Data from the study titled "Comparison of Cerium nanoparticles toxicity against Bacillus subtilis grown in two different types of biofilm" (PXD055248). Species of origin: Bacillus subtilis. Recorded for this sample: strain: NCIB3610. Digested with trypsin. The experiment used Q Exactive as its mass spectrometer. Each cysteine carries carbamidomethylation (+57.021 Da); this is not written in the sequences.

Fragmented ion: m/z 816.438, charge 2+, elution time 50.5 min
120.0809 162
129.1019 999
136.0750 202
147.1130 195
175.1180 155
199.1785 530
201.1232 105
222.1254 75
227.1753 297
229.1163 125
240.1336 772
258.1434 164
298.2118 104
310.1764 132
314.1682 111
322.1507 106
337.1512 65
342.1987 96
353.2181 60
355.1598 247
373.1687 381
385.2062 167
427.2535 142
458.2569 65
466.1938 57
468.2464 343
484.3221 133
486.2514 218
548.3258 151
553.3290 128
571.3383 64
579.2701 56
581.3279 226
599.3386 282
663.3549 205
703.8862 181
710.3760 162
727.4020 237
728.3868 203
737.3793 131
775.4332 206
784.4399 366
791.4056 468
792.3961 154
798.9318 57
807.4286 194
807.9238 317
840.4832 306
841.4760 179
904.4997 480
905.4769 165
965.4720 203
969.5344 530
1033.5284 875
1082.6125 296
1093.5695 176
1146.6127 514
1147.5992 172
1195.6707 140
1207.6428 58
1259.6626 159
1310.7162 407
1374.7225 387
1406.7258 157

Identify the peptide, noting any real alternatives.
#1 EKDLLEIQDLIM[Oxidation]R | 0.99

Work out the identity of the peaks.
175.1180: y1; 199.1785: internal LL-CO; 201.1232: internal DL-CO; 227.1753: internal LL; 229.1163: internal DL; 240.1336: b2-H2O; 258.1434: b2; 322.1507: y2; 342.1987: internal DLL; 355.1598: b3-H2O; 373.1687: b3; 458.2569: a4; 468.2464: b4-H2O; 484.3221: y4-CH4SO; 486.2514: b4; 548.3258: y4; 581.3279: b5-H2O; 599.3386: b5; 663.3549: y5; 710.3760: b6-H2O; 728.3868: b6; 784.4399: precursor-CH4SO++; 791.4056: y6; 807.4286: precursor-H2O++; 807.9238: precursor-NH3++; 841.4760: b7; 904.4997: y7; 969.5344: b8; 1033.5284: y8; 1082.6125: y9-CH4SO; 1146.6127: y9; 1310.7162: b11; 1374.7225: y11

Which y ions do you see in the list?
y1, y2, y4, y5, y6, y7, y8, y9 and y11.

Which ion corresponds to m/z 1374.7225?
Identity of m/z 1374.7225: y11 - the last 11 residues (DLLEIQDLIMR), charge 1+.

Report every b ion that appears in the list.
b2, b3, b4, b5, b6, b7, b8 and b11.